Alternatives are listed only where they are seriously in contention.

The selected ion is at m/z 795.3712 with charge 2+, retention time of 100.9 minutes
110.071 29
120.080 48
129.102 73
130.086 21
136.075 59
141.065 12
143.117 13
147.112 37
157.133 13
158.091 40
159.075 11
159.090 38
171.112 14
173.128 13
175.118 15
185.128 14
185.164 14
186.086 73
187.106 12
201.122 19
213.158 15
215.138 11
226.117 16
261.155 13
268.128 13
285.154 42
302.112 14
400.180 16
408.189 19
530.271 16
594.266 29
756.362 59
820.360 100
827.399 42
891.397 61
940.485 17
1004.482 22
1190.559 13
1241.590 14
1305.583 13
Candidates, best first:
1. NAVDWLAPEWM(ox)NK, 0.99
Modifications: oxidation on M11; Chemical formula: C72H104N18O21S; Mass error: -4.1 ppm; Explained intensity: 75%; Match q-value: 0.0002; Measured neutral mass: 1588.728 Da
Ions assigned: 129.102: y1-H2O | 130.086: y1-NH3 | 143.117: int(AV-CO) | 147.112: y1 | 157.133: int(LA-CO) | 158.091: a2 | 159.090: imm W | 171.112: int(AV) | 185.128: int(LA) | 186.086: b2 | 261.155: y2 | 268.128: b3-NH3 | 285.154: b3 | 302.112: int(DW) | 400.180: b4 | 408.189: y3 | 530.271: y4-CH4SO | 594.266: y4 | 756.362: y6-CH4SO | 820.360: y6 | 827.399: y7-CH4SO | 891.397: y7 | 940.485: y8-CH4SO | 1004.482: y8 | 1190.559: y9 | 1241.590: y10-CH4SO | 1305.583: y10

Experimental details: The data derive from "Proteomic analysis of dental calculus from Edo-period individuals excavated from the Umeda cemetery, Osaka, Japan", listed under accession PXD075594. Sample conditions: organism: Homo sapiens; material: dental calculus (archaeological). Digestion enzyme: trypsin. The instrument was Q Exactive Plus, and the fragmentation method was HCD.